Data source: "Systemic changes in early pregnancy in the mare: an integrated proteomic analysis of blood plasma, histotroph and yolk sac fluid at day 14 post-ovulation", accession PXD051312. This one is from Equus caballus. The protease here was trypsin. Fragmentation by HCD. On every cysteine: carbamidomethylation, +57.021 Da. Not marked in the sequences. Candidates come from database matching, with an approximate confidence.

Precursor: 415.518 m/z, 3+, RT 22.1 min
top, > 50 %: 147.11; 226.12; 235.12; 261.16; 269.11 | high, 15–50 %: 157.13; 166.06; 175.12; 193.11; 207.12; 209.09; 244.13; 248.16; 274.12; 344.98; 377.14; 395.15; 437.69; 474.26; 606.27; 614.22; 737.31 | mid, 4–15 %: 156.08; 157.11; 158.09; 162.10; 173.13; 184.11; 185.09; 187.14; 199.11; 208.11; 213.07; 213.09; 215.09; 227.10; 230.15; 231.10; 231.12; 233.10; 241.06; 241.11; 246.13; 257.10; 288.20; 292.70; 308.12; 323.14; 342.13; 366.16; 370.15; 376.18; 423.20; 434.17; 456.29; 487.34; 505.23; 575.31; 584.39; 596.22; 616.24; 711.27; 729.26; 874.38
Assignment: ICPHMTEDNK - 99%
Modifications: only the fixed ones; Calculated mass: 1243.5325 Da; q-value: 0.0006; Observed mass: 1243.532 Da
Matched peaks: y1 at 147.11; y2-NH3 at 244.13; a2 at 246.13; y2 at 261.16; b2 at 274.12; internal PHM at 366.16; internal HMT at 370.15; y3 at 376.18; internal CPH at 395.15; y7^2+ at 437.69; y4 at 505.23; y5 at 606.27; internal PHMTED at 711.27; y6 at 737.31; y7 at 874.38